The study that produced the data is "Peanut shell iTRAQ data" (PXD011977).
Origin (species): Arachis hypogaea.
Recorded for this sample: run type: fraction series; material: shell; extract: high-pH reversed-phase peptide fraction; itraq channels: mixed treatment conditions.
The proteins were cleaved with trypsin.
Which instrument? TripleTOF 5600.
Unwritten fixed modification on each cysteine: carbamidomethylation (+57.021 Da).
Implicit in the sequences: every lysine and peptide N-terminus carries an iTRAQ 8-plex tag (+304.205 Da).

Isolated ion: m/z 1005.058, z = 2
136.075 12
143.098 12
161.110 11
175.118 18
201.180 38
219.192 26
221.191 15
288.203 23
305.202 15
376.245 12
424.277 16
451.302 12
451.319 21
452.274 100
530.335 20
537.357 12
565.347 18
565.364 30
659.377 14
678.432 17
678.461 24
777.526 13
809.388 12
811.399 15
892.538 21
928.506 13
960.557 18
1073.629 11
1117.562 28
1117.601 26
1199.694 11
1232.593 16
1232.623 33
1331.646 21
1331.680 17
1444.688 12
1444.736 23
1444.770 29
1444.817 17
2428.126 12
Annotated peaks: 175.12 is y1; 288.20 is y2; 530.34 is y4; 659.38 is y5; 1117.56 is y9; 1232.59 is y10; 1331.68 is y11; 1444.74 is y12; 452.27 is b1; 565.36 is b2; 678.46 is b3; 777.53 is b4; 892.54 is b5
Proposed sequence: FILVDISEEEIELR (very strong)
PTMs: only the fixed ones
Formula: C84[13C]7H149N20[15N]O29
Share of listed intensity explained: 42%
Cleavages seen: 9 of 13
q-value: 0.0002
Order taken from the database: I6-E9, I11-E12